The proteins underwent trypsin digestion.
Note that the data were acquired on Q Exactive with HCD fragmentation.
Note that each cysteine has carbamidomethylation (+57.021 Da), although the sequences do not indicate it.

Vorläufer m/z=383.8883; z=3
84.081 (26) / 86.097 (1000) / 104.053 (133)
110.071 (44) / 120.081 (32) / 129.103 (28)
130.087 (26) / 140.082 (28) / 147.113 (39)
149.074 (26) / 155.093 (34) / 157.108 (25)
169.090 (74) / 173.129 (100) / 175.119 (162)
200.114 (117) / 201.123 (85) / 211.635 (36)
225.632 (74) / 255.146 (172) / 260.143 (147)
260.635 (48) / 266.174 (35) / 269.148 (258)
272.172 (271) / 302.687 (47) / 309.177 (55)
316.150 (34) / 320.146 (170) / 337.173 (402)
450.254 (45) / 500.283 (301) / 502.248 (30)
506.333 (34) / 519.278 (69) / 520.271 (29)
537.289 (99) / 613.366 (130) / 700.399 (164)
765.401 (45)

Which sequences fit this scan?
[Carbamyl]-RHISLDIPR
Match probability: 90%
Alternative assignments: nothing close

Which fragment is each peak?
86.097 imm(L/I) | 337.173 b2 | 500.283 y4 | 272.172 y2 | 269.148 b4²⁺ | 255.146 y2-NH3 | 320.146 b2-NH3 | 700.399 y6 | 175.119 y1 | 260.143 b4-H2O²⁺ | 613.366 y5 | 200.114 b1 | 173.129 internal-IS-CO | 537.289 b4 | 201.123 internal-IS | 225.632 b3²⁺ | 169.090 b2²⁺ | 519.278 b4-H2O | 309.177 a2 | 260.635 b4-NH3²⁺ | 765.401 b6 | 450.254 b3 | 110.071 imm(H) | 316.150 internal-SLD | 157.108 y1-H2O

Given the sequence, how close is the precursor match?
That is an error of +1.4 ppm, since the calculated m/z is 383.8878.

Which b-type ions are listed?
b1, b2, b3, b4 and b6.

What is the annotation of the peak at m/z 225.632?
m/z 225.632 = b3²⁺; the first 3 residues (RHI), charge 2+.